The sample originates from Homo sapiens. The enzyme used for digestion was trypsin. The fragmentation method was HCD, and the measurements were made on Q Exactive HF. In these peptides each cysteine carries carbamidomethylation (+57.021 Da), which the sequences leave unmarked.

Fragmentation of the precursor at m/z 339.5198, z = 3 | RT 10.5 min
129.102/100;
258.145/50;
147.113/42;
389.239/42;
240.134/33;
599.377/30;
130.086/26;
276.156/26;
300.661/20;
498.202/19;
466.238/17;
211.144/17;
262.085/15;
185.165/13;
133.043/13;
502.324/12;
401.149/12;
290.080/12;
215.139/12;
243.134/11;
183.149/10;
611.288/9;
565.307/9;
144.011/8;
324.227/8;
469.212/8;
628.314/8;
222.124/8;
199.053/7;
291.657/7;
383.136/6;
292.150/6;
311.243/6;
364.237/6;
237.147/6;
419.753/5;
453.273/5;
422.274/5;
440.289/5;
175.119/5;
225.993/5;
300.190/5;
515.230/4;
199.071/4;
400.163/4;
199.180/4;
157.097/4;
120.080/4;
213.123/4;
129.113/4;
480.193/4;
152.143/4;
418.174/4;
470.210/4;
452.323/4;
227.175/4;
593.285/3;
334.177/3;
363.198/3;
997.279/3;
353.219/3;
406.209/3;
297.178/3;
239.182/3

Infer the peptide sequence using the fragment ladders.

The precursor at m/z 339.5198 with charge 3+ has a neutral mass of 1015.538 Da.

The y-ion series, read from the C-terminus, with a start of 19.018 (water plus a proton):
y1 147.113: +128.095 = K
y2 276.156: +129.043 = E
y3 389.239: +113.083 = L/I
y4 502.324: +113.085 = L/I
y5 599.377: +97.053 = P
What remains between the final y ion and the whole peptide (MH+)? 417.17 = a stretch that the mass alone does not identify

Series: b; read from: N-terminus; start: a proton (1.007):
b2 290.080: +289.073 = tentatively C(+57.02) + E, order unknown
b3 418.174: +128.094 = K
b4 515.230: +97.056 = P
b5 628.314: +113.084 = L/I
Taking water and the last b ion from MH+ leaves 370.22 = a stretch that the mass alone does not identify

What the steps support is {289.073}KPLLEK; they leave the rest open. Each L may be isoleucine.

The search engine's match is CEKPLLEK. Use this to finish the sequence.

Gap 289.073 -> C[+57.0215]E (289.073)
Its calculated mass is 1015.537 Da, and the precursor gives 1015.538.

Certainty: 0.99
Peak labels: y_1 147.113, y_2 276.156, y_3 389.239, y_4 502.324, y_5 599.377, y_5 2+ 300.190, y_6 2+ 364.237, b_2 290.080, b_3 418.174, b_4 515.230, b_5 628.314, y_1-H2O 129.102, y_1-NH3 130.086, y_2-H2O 258.145, y_7-H2O 2+ 419.753, b_3-H2O 400.163, b_3-NH3 401.149, b_4-NH3 498.202, b_5-NH3 611.288, a_1 133.043, a_2 262.085, internal PL-CO 183.149, internal LL-CO 199.180, internal PL 211.144, internal LE-CO 215.139, internal LL 227.175, internal LE 243.134, internal PLL 324.227, internal KPLL 452.323, internal PLLE 453.273